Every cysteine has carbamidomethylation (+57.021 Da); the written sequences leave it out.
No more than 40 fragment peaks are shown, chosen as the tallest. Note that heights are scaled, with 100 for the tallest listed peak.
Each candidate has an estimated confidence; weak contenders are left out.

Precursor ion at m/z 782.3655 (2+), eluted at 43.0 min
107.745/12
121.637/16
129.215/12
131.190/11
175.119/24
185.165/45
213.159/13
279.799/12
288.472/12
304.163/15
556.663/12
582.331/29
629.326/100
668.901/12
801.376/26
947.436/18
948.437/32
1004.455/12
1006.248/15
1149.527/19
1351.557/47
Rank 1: VISDNSFGDPVEER
ID confidence: 0.99
Close rivals: nothing close
Monoisotopic mass: 1562.7213 Da; Share of listed intensity explained: 65%; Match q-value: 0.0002; Protein: D-xylose 1-dehydrogenase (NADP(+), D-xylono-1,5-lactone-forming) (ASPBRDRAFT_176823, A0A1L9UN42); Residues: 163-176; Taxon: Aspergillus brasiliensis; Stretches of unproven order: V1-I2, S3-D4, N5-S6, G8-D9, P10-E12
Peaks accounted for: y1+ at 175.119; a2+ at 185.165; b2+ at 213.159; y2+ at 304.163; y5+ at 629.326; y7+ at 801.376; y8+ at 948.437; y10+ at 1149.527; y12+ at 1351.557

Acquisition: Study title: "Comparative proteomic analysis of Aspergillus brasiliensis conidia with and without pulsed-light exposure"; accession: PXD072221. Organism of origin: Aspergillus brasiliensis CBS 101740. Experimental condition: strain: CBS 101740; material: conidia; treatment: untreated control; dose: 0 J/cm2. Proteins were cut into peptides with trypsin. Data were collected on Q Exactive HF.